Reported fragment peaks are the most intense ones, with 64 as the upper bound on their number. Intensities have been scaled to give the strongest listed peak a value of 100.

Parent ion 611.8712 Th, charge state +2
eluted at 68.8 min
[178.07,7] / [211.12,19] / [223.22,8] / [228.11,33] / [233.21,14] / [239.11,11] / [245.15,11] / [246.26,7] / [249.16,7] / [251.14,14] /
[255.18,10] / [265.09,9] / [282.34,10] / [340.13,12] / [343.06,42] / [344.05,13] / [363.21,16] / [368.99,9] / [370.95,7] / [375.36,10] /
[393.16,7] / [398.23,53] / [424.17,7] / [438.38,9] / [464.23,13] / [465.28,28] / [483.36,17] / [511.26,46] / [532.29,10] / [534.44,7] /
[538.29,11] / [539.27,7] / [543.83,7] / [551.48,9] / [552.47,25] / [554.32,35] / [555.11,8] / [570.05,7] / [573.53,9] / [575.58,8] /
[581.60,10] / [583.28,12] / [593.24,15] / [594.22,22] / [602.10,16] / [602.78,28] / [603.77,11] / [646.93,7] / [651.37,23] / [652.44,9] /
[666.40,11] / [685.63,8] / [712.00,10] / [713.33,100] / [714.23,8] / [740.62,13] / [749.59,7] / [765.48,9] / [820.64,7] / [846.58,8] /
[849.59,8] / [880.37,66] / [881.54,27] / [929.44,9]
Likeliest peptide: DARPPLVVISR, probability 99%
Chemical formula: C54H95N17O15 | Calculated monoisotopic mass: 1221.7194 Da
Assignments: y3 at 375.36, y5 at 573.53, y8 at 880.37, y10++ at 554.32, b3 at 343.06, b7 at 749.59, y2-NH3 at 245.15, y7-H2O at 765.48, a8 at 820.64, precursor-H2O++ at 602.78, y8 isotope at 881.54

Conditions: The specimen is from Escherichia coli. The study compares the proteome of Escherichia coli in exponential growth in LB with cells that were suddenly shifted to carbon-free M9 salts for 4 hours. Each condition has two biological replicates, analysed label-free. Experimental condition: material: cells. The digesting enzyme was trypsin. Instrument: LTQ Orbitrap Elite (fragmentation by CID). Fragment m/z values are accurate only to about 0.5.